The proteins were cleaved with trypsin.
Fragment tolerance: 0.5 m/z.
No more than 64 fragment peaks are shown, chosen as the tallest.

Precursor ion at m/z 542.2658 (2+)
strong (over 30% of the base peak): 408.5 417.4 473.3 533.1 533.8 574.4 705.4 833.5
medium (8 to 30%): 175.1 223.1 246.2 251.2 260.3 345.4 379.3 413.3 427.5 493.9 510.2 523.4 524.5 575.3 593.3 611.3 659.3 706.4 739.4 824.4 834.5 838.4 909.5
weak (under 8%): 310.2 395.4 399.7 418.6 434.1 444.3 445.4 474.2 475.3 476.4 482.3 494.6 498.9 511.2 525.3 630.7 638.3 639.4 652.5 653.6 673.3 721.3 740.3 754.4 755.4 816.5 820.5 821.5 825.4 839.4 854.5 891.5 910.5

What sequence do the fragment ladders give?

In neutral form, the 2+ precursor at m/z 542.2658 has a mass of 1082.517 Da.

Reading from the C-terminal end, the y series starts at water plus a proton (19.018):
y1 175.1: +156.1 = R
y2 246.2: +71.1 = A
y3 345.4: +99.2 = V
y4 473.3: +127.9 = K/Q
y5 574.4: +101.1 = T
y6 705.4: +131.0 = M
y7 833.5: +128.1 = K/Q
From the last y ion to the whole peptide (MH+): 250.0 = a gap that may be C + F, or C + M(+15.99), or H + L/I, or S + Y (this step gives no order)

b series read N-terminus first; origin at a proton (1.007):
b2 251.2: +250.2 = a gap that may be C + F, or C + M(+15.99), or H + L/I, or S + Y (this step gives no order)
b3 379.3: +128.1 = K/Q
b4 510.2: +130.9 = M
b5 611.3: +101.1 = T
b6 739.4: +128.1 = K/Q
b7 838.4: +99.0 = V
b8 909.5: +71.1 = A
From the last b ion to the whole peptide (MH+, less water): 156.0 = R

Reading, N- to C-terminus: [250.2](K/Q)MT(K/Q)VAR (unresolved stretches are given as masses).

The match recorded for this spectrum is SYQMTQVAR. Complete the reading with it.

250.2 Da is SY, whose residues add up to 250.095.
Peptide mass: 1082.518 Da (calculated).

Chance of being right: 99%
Fragment matches: [(417.4, "y7++"), (533.1, "parent-H2O++"), (705.4, "y6"), (833.5, "y7"), (574.4, "y5"), (473.3, "y4"), (379.3, "b3"), (223.1, "a2"), (345.4, "y3"), (510.2, "b4"), (909.5, "b8"), (706.4, "y6 M+1"), (251.2, "b2"), (838.4, "b7"), (246.2, "y2"), (834.5, "y7 M+1"), (611.3, "b5"), (575.3, "y5 M+1"), (739.4, "b6"), (593.3, "b5-H2O"), (175.1, "y1"), (839.4, "b7 M+1"), (820.5, "b7-H2O"), (721.3, "b6-H2O"), (816.5, "y7-NH3"), (498.9, "y8++"), (511.2, "b4 M+1"), (891.5, "b8-H2O"), (910.5, "b8 M+1"), (474.2, "y4 M+1"), (482.3, "a4"), (740.3, "b6 M+1")]